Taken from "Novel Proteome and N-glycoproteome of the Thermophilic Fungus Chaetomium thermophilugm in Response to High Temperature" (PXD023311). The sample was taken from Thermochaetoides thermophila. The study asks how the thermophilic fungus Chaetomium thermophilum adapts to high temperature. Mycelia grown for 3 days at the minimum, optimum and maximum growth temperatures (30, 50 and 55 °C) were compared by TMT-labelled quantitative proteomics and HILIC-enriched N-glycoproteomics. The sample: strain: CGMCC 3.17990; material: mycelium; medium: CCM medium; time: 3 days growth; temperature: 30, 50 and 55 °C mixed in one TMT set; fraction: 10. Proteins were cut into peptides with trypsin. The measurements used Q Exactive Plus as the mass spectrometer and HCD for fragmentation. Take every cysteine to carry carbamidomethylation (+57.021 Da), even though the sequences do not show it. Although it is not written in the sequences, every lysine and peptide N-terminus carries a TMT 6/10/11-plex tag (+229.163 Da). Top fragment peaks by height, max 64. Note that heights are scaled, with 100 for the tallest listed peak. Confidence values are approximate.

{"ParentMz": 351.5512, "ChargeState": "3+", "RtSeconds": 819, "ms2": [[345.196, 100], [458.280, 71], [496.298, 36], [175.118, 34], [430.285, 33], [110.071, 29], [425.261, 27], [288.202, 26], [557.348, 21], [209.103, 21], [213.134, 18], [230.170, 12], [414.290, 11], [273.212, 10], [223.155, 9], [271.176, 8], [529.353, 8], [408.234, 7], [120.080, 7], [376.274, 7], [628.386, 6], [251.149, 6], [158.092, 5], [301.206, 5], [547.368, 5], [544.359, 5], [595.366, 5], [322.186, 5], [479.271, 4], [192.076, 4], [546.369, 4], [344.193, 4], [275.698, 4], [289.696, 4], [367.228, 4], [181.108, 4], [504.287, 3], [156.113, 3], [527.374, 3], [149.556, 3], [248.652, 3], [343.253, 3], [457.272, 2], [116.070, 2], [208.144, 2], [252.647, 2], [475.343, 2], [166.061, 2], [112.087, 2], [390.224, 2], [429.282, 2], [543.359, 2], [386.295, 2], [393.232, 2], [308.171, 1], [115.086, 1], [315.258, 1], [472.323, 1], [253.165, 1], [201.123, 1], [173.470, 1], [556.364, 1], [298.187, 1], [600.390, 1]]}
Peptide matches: {"DLVAHIR": 0.85, "DLVAHLR": 0.10}
I/L variants: identical fragment masses.
Mods: only the fixed ones; Chemical formula: C44[13C]4H82N13[15N]O12; Theoretical neutral mass: 1051.6341 Da; Precursor error: -2.2 ppm; Share of listed intensity explained: 81%; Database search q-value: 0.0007; Precursor neutral mass: 1051.632 Da
Matched peaks (top candidate): 110.071 [H immonium]; 112.087 [R-17 immonium]; 158.092 [y1-17]; 175.118 [y1]; 181.108 [AH-28 internal]; 209.103 [AH internal]; 213.134 [y3(2+)]; 223.155 [HI-28 internal]; 230.170 [cleaved tag]; 248.652 [y4(2+)]; 251.149 [HI internal]; 271.176 [y2-17]; 288.202 [y2]; 298.187 [y5(2+)]; 308.171 [VAH internal]; 322.186 [AHI internal]; 345.196 [b1]; 408.234 [y3-17]; 425.261 [y3]; 430.285 [a2]; 458.280 [b2]; 479.271 [y4-17]; 496.298 [y4]; 529.353 [a3]; 557.348 [b3]; 595.366 [y5]; 600.390 [a4]; 628.386 [b4]